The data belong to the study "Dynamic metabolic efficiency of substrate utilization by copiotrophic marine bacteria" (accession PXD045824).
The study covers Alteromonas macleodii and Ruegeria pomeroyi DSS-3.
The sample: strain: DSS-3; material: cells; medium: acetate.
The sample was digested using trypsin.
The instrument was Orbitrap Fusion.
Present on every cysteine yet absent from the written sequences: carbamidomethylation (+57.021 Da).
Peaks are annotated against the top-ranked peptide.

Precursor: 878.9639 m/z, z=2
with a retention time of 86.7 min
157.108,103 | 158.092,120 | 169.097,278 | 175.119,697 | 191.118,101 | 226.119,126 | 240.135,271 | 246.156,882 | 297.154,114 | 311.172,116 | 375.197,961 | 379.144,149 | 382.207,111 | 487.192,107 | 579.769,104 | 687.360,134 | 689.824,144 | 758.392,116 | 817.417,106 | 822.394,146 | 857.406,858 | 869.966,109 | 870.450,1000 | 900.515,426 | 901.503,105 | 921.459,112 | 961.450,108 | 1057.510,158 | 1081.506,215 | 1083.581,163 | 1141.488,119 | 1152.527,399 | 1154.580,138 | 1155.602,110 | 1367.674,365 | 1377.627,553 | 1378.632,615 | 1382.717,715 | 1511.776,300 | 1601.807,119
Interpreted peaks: {"y1": 175.119, "y2": 246.156, "y3": 375.197, "y8": 900.515, "b9": 857.406, "b11": 1083.581, "b14": 1382.717, "b15": 1511.776, "y1-H2O": 157.108, "y1-NH3": 158.092, "prec-H2O^2": 869.966, "prec-NH3^2": 870.450, "internal AP": 169.097}
Candidate sequences:
* RGSAPVSSDILALDEAR, 90%
PTMs: none; Chemical formula: C73H125N23O27; Theoretical neutral mass: 1755.9115 Da; Share of listed intensity explained: 57%; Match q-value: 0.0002; Observed mass: 1755.913 Da
Probable co-eluting peptide: AFCPQACYAGGPGPFR/2 at m/z 878.39, with b3 379.144, y7 687.360, y8 758.392, y9 921.459, y11 1152.527, y13 1377.627